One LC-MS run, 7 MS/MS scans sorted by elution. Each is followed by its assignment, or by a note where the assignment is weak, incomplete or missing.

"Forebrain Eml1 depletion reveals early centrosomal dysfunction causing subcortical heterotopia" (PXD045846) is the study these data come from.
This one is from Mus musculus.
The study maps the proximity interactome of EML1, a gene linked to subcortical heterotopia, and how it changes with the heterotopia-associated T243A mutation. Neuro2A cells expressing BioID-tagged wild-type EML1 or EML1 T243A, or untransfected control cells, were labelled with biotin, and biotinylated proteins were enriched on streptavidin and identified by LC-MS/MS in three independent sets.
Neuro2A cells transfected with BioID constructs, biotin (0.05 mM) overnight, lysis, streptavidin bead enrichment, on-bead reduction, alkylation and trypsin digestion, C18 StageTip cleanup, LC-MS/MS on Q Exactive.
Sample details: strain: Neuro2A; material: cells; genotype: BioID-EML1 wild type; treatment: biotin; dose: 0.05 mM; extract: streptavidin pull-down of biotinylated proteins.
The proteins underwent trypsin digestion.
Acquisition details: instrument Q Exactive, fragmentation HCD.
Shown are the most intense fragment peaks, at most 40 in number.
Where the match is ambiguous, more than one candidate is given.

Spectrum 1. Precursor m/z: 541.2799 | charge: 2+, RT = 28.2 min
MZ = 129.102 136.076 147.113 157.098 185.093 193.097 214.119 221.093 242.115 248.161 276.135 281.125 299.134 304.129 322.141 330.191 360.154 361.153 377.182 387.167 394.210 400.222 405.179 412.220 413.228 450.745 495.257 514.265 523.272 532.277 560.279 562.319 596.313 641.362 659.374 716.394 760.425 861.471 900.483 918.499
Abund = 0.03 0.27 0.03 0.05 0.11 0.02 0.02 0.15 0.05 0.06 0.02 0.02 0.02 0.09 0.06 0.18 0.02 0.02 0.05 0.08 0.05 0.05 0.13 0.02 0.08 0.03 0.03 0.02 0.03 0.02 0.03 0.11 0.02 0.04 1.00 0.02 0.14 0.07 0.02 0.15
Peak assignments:
147.113 y1
248.161 y2
562.319 y6
659.374 y7
330.191 y7++
760.425 y8
861.471 y9
918.499 y10
221.093 b2
322.141 b3
129.102 y1-H2O
641.362 y7-H2O
900.483 y10-H2O
450.745 y10-H2O++
304.129 b3-H2O
405.179 b4-H2O
193.097 a2
532.277 precursor-H2O++
299.134 PGGS internal
412.220 PGGSI internal
136.076 immonium Y
Shortlist:
1) YGTTPGGSITK (almost certain)
Calculated mass: 1080.5451 Da
Intensity explained: 77%
Neutral mass: 1080.545 Da

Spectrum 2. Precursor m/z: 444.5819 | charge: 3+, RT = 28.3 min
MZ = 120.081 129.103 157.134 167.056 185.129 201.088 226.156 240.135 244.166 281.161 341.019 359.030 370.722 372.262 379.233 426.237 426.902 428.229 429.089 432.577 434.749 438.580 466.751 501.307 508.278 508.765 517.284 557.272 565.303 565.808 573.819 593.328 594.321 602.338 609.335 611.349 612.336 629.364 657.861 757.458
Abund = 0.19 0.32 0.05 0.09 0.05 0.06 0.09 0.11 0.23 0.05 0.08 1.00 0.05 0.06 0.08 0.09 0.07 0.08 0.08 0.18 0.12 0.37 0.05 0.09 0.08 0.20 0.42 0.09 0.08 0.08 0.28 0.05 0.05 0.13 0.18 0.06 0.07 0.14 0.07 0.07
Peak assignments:
244.166 y2
372.262 y3
501.307 y4
629.364 y5
757.458 y6
379.233 y6++
517.284 y8++
573.819 y9++
602.338 y10++
593.328 b10++
129.103 y1-H2O
226.156 y2-H2O
611.349 y5-H2O
612.336 y5-NH3
370.722 y6-NH3++
434.749 y7-H2O++
508.278 y8-H2O++
508.765 y8-NH3++
281.161 b3-H2O
428.229 b4-H2O
557.272 b5-H2O
438.580 precursor-H2O+++
120.081 immonium F
Shortlist:
1) QGLFEKQEKPK (almost certain)
Calculated mass: 1330.7245 Da
Intensity explained: 59%
Neutral mass: 1330.724 Da

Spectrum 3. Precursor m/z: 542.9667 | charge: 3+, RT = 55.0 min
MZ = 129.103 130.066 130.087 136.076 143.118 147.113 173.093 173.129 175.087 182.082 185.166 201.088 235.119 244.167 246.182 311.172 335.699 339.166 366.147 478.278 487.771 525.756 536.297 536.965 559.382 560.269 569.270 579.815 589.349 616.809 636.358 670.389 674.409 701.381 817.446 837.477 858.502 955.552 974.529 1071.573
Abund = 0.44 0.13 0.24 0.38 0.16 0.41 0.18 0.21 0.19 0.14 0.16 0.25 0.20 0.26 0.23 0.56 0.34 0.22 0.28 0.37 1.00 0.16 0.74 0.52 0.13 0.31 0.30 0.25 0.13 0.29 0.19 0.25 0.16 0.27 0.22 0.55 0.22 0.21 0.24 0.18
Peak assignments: nothing assigned
Shortlist: unidentified
Neutral mass: 1625.878 Da

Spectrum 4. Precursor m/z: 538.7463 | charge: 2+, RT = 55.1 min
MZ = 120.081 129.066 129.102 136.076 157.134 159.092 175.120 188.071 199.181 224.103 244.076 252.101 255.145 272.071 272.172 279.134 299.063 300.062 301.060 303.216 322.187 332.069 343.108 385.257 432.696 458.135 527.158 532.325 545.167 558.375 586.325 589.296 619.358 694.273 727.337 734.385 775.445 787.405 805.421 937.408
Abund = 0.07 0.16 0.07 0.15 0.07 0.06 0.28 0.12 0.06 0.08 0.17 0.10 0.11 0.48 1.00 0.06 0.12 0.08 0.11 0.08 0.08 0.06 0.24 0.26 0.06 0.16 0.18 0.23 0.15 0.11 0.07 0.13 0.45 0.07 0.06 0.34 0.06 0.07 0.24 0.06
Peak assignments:
175.120 y1
272.172 y2
385.257 y3
532.325 y4
619.358 y5
734.385 y6
805.421 y7
272.071 b2
343.108 b3
458.135 b4
545.167 b5
255.145 y2-NH3
787.405 y7-H2O
527.158 b5-H2O
244.076 a2
120.081 immonium F
Shortlist:
1) [-17.0265]-QC[+57.0215]ADSFIPR (almost certain)
Calculated mass: 1075.4757 Da
Intensity explained: 68%
Neutral mass: 1075.478 Da

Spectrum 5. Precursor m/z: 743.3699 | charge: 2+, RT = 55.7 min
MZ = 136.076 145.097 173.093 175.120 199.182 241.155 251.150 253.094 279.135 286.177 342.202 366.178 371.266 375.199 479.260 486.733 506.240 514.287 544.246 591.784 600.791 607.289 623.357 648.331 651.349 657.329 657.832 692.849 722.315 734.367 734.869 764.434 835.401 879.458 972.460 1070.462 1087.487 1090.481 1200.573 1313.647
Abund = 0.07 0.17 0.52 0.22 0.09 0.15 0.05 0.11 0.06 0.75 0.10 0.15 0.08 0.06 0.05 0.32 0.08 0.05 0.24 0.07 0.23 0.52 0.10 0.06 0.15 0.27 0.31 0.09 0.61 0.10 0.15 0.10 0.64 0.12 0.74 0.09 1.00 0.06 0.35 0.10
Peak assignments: nothing assigned
Shortlist: unassigned
Neutral mass: 1484.725 Da

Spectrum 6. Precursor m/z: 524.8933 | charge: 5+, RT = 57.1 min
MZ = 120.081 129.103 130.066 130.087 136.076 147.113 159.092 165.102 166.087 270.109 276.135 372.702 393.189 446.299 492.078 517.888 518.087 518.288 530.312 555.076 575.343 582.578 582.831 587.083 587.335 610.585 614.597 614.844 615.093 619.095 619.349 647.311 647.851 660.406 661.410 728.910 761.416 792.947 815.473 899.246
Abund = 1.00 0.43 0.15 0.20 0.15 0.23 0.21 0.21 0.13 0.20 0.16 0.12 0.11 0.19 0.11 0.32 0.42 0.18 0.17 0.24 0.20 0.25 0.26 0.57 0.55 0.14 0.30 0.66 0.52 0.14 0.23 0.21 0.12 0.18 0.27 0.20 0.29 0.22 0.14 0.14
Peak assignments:
147.113 y1
446.299 y4
575.343 y5
761.416 y6
530.312 y9++
276.135 b2
393.189 b6++
129.103 y1-H2O
130.087 y1-NH3
372.702 y6-NH3++
120.081 immonium F
159.092 immonium W
Shortlist:
1) FQEHSRVPVIRPDVAKWELSVK (highly likely)
Calculated mass: 2619.4285 Da
Intensity explained: 31%
Neutral mass: 2619.430 Da

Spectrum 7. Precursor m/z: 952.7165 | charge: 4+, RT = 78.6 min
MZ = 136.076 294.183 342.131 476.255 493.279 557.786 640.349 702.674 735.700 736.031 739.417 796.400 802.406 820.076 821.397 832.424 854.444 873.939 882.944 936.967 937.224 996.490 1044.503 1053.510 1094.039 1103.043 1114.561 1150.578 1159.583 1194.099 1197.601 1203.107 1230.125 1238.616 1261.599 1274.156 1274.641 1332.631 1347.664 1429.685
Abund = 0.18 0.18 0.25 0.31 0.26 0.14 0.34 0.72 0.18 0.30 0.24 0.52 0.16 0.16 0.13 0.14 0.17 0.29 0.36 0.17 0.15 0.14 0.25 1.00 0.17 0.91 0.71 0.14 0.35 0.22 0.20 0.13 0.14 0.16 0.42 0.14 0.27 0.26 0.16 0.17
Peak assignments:
294.183 y2
493.279 y4
640.349 y5
739.417 y6
854.444 y7
476.255 y8++
1114.561 y9
557.786 y9++
1261.599 y10
1332.631 y11
802.406 y14++
832.424 b14++
882.944 b15++
1053.510 b18++
702.674 b18+++
1103.043 b19++
735.700 b19+++
1159.583 b20++
1203.107 b21++
1238.616 b22++
1347.664 b24++
1197.601 y10-CH4SO
873.939 b15-H2O++
1044.503 b18-H2O++
1094.039 b19-H2O++
1150.578 b20-H2O++
1194.099 b21-H2O++
342.131 PED internal
136.076 immonium Y
736.031 b19+++ M+1
Shortlist:
1) ELEKDLIDRHGEEVTPEDVLSAAM[+15.9949]YPDVFAQFK (highly likely)
Calculated mass: 3806.8349 Da
Intensity explained: 82%
Neutral mass: 3806.837 Da